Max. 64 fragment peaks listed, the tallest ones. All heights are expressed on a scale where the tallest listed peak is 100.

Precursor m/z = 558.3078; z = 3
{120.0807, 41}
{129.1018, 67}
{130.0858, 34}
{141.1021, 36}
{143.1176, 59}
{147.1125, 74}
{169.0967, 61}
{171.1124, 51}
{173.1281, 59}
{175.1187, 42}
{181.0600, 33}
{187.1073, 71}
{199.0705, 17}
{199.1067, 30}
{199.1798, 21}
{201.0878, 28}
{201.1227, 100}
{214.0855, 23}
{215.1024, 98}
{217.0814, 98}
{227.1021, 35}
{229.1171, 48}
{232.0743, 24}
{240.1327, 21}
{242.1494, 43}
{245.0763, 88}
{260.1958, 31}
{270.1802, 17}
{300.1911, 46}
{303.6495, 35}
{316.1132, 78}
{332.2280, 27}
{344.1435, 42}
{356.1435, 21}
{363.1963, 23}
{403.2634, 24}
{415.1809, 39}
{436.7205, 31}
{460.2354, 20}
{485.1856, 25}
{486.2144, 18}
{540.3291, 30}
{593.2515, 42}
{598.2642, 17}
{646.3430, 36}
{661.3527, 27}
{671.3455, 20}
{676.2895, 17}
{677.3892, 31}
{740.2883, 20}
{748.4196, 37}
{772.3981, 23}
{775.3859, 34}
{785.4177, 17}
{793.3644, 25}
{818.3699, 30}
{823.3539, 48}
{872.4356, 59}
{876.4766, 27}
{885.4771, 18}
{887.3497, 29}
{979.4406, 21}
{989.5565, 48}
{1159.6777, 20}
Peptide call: VDEAVAVLQAHHAK[+57.0215]K
How sure: 0.90
Modified residues: carbamidomethylation on K14
Elemental formula: C73H121N23O22
Calculated mass: 1671.9057 Da
Matched intensity: 34%
Bond coverage: 12 of 14
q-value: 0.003
Protein: Polyadenylate-binding protein 4 (PABPC4, Q13310)
Protein's organism: Homo sapiens
Precursor neutral mass: 1671.902 Da
Residues the ladder does not order: V1-D2, A6-V7
Labelled peaks: 129.1018 y1-H2O, 130.0858 y1-NH3, 147.1125 y1, 187.1073 a2, 215.1024 b2, 242.1494 internal AVA, 270.1802 internal VAV, 316.1132 internal DEA, 332.2280 y2, 344.1435 b3, 403.2634 y3, 415.1809 b4, 540.3291 y4, 671.3455 b13²⁺, 677.3892 y5, 748.4196 y6, 876.4766 y7, 989.5565 y8, 1159.6777 y10

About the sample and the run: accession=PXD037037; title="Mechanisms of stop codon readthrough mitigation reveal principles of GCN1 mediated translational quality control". Organisms in this study: Caenorhabditis elegans and Homo sapiens. Digestion of the proteins employed trypsin. Which instrument and fragmentation? Q Exactive HF and HCD.